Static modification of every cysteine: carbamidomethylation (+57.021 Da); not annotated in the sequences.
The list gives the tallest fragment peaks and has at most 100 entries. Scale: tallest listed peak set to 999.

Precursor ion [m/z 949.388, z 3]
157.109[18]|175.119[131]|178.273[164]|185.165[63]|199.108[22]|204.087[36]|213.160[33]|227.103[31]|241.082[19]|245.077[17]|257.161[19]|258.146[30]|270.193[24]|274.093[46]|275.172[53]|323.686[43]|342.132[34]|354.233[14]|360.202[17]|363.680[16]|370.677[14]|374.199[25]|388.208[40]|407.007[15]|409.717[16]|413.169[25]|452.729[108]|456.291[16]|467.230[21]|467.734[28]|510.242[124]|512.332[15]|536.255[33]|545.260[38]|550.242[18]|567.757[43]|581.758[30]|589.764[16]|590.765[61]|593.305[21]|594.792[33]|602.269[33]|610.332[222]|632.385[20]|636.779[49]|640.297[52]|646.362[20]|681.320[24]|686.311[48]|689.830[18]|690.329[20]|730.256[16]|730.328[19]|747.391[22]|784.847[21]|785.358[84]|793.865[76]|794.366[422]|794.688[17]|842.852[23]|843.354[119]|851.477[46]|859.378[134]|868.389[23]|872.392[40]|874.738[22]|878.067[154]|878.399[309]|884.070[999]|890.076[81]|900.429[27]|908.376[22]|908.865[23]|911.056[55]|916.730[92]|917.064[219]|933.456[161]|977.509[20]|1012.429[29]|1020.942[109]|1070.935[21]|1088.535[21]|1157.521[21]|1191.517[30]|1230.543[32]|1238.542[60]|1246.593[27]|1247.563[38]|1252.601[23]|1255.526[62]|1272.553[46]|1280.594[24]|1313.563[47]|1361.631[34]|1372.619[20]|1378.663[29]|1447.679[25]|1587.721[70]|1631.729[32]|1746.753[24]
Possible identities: {"RLPQDHADSCVVS[+79.9663]S[+79.9663]DDEELSRDR": "secure, 99%"}
Modified residues: phosphorylation on S13 and phosphorylation on S14 | Elemental formula: C106H174N36O50P2S | Share of listed intensity explained: 27% | Backbone bonds with an ion: 14 of 22 | Neutral mass: 2845.142 Da
Interpreted peaks:
y1-H2O: 157.109
y1: 175.119
b2: 270.193
y5++: 323.686
b6++: 374.199
y6++: 388.208
b7++: 409.717
y7++: 452.729
b8++: 467.230
y8++: 510.242
y9++: 567.757
b10-H2O++: 581.758
b10++: 590.765
b5-NH3: 593.305
y10-H3PO4++: 602.269
b5: 610.332
b11++: 640.297
y5: 646.362
b12-NH3++: 681.320
b12++: 689.830
b12++ isotope: 690.329
b6: 747.391
precursor-H3PO4+++: 916.730
precursor-H3PO4+++ isotope: 917.064
b8: 933.456
b12-NH3: 1361.631
b12: 1378.663
b13-H3PO4: 1447.679

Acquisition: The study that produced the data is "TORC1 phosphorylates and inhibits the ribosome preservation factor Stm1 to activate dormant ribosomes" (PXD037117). Species listed for the study: Saccharomyces cerevisiae and Homo sapiens. Sample conditions: extract: phosphopeptides (Fe(III)-IMAC enrichment). Instrument of acquisition: Orbitrap Fusion Lumos.